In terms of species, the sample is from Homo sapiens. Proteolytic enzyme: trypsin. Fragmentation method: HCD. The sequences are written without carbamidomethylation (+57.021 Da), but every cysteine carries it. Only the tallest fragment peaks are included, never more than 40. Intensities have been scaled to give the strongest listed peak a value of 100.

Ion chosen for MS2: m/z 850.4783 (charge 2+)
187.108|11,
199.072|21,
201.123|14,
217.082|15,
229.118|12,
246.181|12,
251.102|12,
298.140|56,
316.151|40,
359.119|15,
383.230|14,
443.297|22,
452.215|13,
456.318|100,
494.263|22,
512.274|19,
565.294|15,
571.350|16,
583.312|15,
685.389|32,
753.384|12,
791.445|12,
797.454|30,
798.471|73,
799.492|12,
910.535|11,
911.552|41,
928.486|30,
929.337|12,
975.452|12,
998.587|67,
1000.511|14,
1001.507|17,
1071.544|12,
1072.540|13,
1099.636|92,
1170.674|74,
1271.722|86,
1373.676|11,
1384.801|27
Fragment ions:
m/z 456.32: y4
m/z 1099.64: y10
m/z 1271.72: y12
m/z 1170.67: y11
m/z 798.47: y7
m/z 998.59: y9
m/z 298.14: b3-18
m/z 911.55: y8
m/z 316.15: b3
m/z 685.39: y6
m/z 1384.80: y13
m/z 199.07: b2-18
m/z 512.27: b5-18
m/z 571.35: y5
m/z 217.08: b2
m/z 583.31: b6-18
m/z 201.12: int. SI
m/z 246.18: y2
m/z 187.11: int. SV
Proposed sequence: ESVLTATSILNN(+0.98)PIVK (0.95)
Modified residues: deamidation on N12
Formula: C75H130N18O26
Bond coverage: 12 of 15
Protein: DBIRD complex subunit ZNF326 (ZNF326, Q5BKZ1)
Species: Homo sapiens
Order taken from the database: E1-S2, P13-I14, V15-K16